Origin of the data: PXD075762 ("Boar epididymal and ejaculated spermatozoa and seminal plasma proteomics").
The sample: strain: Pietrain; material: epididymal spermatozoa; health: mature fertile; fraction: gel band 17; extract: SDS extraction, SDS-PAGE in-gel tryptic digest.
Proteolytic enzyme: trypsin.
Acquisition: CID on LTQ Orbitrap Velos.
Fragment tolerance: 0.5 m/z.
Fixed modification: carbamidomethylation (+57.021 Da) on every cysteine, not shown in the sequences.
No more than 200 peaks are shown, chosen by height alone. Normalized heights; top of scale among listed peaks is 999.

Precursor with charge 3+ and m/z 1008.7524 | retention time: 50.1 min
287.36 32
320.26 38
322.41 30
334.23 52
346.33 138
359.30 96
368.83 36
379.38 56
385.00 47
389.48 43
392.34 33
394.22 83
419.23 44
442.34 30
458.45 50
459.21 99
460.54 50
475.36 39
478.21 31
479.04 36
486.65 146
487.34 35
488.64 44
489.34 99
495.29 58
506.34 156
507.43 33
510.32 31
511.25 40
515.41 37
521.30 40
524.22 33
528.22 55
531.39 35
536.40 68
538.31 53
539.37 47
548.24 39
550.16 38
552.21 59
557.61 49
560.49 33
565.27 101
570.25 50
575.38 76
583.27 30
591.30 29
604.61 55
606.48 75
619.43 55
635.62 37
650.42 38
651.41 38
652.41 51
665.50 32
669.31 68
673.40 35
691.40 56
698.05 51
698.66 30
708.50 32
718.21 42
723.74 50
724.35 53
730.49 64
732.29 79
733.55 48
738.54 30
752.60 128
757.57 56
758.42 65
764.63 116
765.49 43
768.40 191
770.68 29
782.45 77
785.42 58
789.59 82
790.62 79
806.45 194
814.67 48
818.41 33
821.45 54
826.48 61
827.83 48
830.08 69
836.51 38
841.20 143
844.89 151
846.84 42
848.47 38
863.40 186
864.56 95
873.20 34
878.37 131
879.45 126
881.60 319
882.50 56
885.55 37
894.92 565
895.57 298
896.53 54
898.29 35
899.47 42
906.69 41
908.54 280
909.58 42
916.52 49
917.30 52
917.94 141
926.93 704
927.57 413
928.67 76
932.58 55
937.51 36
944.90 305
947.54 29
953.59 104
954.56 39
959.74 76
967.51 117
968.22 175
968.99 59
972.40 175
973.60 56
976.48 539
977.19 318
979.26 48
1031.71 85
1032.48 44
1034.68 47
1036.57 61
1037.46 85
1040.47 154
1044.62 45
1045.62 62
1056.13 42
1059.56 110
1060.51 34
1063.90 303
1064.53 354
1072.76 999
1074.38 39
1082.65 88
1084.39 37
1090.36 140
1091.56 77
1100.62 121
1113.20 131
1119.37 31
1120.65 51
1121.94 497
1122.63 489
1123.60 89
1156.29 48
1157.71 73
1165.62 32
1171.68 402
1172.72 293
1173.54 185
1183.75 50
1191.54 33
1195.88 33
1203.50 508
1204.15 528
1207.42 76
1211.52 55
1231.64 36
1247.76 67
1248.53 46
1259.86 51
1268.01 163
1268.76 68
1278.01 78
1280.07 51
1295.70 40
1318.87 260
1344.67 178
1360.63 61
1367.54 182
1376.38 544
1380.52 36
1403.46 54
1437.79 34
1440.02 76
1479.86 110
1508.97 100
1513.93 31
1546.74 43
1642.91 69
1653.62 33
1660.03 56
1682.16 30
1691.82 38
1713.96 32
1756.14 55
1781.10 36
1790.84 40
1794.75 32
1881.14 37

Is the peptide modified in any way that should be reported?
Yes. To be listed: oxidation on M21 and oxidation on M22.

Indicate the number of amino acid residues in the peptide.
The peptide is 23 residues long.

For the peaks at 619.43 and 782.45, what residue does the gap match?
For a gap of 163.02, the match is tyrosine (Y), with residue mass 163.06.

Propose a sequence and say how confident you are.
ICDTEYVQYPNYCAFKSQQCM[Oxidation]M[Oxidation]R
Probability correct: 99%

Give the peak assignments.
322.41: y2
619.43: b5
757.57: y5
782.45: b6
863.40: b7-H2O
864.56: b7-H2O M+1
878.37: y13^2+
881.60: b7
882.50: b7 M+1
885.55: y6
917.94: y21^3+ or y14-H2O^2+
926.93: y14^2+
972.40: y7
1072.76: y16^2+
1082.65: y8-H2O
1100.62: y8
1113.20: y17-H2O^2+
1121.94: y17^2+
1203.50: y18^2+
1247.76: y9
1268.01: y19^2+
1318.87: y10 or y20^2+
1376.38: y21^2+
1546.74: b12

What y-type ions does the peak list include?
y2, y5, y6, y7, y8, y9, y13, y14, y16, y17, y18, y19 and y21.

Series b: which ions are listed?
b5, b6, b7 and b12.

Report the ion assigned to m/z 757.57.
Ion y5 is the peak at m/z 757.57: the last 5 residues (QCMMR), charge 1+.